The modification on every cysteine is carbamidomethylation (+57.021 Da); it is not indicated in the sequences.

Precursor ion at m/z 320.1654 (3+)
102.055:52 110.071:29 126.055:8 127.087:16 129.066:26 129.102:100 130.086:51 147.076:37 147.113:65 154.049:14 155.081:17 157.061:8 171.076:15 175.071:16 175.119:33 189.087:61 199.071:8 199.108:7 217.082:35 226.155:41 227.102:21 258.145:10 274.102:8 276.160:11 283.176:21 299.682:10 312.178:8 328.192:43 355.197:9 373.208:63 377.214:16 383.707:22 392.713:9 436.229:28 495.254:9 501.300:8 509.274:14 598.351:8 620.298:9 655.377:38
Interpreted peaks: 102.055 -> immonium E, 127.087 -> internal GP-CO, 129.102 -> y1-H2O, 130.086 -> y1-NH3, 147.076 -> a2, 147.113 -> y1, 155.081 -> internal GP, 157.061 -> b2-H2O, 175.071 -> b2, 189.087 -> internal SE-CO, 199.071 -> internal SE-H2O, 199.108 -> internal PE-CO, 217.082 -> internal SE, 226.155 -> internal PK, 227.102 -> internal PE, 258.145 -> y2-H2O, 274.102 -> internal SEG, 283.176 -> internal GPK, 299.682 -> y5^2, 328.192 -> y6^2, 355.197 -> y3-H2O, 373.208 -> y3, 383.707 -> y7-H2O^2, 392.713 -> y7^2, 436.229 -> y8^2, 501.300 -> y4, 598.351 -> y5, 655.377 -> y6
Rank 1: SSEGPKPEK
Estimated probability: 99%
Elemental formula: C40H67N11O16; Mass error: -2.5 ppm; Backbone bonds with an ion: 7 of 8; Taxon: Homo sapiens

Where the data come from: Species sampled: Homo sapiens. Recorded for this sample: material: cell line; strain: PEO4. Cleavage enzyme: trypsin. MS2 fragmentation method: HCD.